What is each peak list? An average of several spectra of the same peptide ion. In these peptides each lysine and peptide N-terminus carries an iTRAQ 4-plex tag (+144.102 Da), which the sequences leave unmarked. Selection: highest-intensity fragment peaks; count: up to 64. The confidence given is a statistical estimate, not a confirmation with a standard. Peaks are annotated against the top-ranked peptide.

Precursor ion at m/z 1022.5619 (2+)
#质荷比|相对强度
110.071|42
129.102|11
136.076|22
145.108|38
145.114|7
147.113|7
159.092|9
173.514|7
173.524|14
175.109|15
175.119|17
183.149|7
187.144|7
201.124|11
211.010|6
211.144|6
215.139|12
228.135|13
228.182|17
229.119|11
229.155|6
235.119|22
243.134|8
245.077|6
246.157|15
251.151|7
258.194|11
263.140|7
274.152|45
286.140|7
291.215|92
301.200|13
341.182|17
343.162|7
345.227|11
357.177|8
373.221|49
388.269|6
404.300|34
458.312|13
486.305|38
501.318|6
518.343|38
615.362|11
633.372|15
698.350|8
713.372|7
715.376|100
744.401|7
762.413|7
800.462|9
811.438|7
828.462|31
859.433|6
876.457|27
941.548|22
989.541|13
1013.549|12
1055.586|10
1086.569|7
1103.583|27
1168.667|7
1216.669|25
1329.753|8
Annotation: whole tag at 145.108, int DI-CO at 201.124, int LN at 228.135, int DI at 229.119, int ED at 245.077, a1 at 246.157, b1 at 274.152, y1 at 291.215, int LND at 343.162, a2 at 345.227, int INE at 357.177, b2 at 373.221, y2 at 404.300, a3 at 458.312, b3 at 486.305, y3-NH3 at 501.318, y3 at 518.343, y4-H2O at 615.362, y4 at 633.372, b5-NH3 at 698.350, b5 at 715.376, y5-H2O at 744.401, y5 at 762.413, a6 at 800.462, b6-NH3 at 811.438, b6 at 828.462, y6-NH3 at 859.433, y6 at 876.457, b7 at 941.548, y7 at 989.541, p-H2O++ at 1013.549, b8 at 1055.586, y8 at 1103.583, b9 at 1168.667, y9 at 1216.669, y10 at 1329.753
Interpretation: EVLNDILNINEDNIK [99%]
Formula: C83[13C]6H150N22[15N]2O30; Monoisotopic mass: 2043.1092 Da; Bond coverage: 13 of 14; Stretches of unproven order: N4-D5

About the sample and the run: Species sampled: Plasmodium falciparum. Fragmentation: HCD.